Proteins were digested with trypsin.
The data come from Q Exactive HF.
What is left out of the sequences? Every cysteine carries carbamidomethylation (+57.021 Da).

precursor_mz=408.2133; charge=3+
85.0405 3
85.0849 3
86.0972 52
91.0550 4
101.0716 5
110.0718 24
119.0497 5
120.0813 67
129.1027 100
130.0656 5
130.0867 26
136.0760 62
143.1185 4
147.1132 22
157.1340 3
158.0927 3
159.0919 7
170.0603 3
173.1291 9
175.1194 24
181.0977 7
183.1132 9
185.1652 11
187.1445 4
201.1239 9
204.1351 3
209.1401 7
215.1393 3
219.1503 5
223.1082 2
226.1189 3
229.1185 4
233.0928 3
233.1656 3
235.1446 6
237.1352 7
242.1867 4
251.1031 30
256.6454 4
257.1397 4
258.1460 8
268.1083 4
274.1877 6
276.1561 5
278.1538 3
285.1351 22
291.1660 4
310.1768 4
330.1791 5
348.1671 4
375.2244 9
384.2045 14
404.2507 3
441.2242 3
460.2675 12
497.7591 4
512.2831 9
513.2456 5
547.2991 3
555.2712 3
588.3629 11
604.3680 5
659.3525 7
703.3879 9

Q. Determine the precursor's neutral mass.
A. M = (m/z − 1.00728) × 3 = 1221.618 Da.

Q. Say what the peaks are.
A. 175.1194 (y1+ +R), 274.1877 (y2+ +V), 460.2675 (y3+ +W), 588.3629 (y4+ +K), 703.3879 (y5+ +D), 497.7591 (y7++ +YQ), 555.2712 (y8++ +D), 229.1185 (b2+ +LD), 158.0927 (y1-NH3+), 201.1239 (a2+), 86.0972 (immonium L/I), 101.0716 (immonium Q), 136.0760 (immonium Y), 159.0919 (immonium W)

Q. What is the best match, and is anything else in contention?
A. LDYQDKWVR (confidence 0.99)

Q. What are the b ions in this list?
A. b2.

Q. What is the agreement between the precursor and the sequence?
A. The error is +3.1 ppm, given a calculated m/z of 408.2120.

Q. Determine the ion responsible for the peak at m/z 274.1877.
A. mz=274.1877; ion=y2+; description=the last 2 residues (VR), charge 1+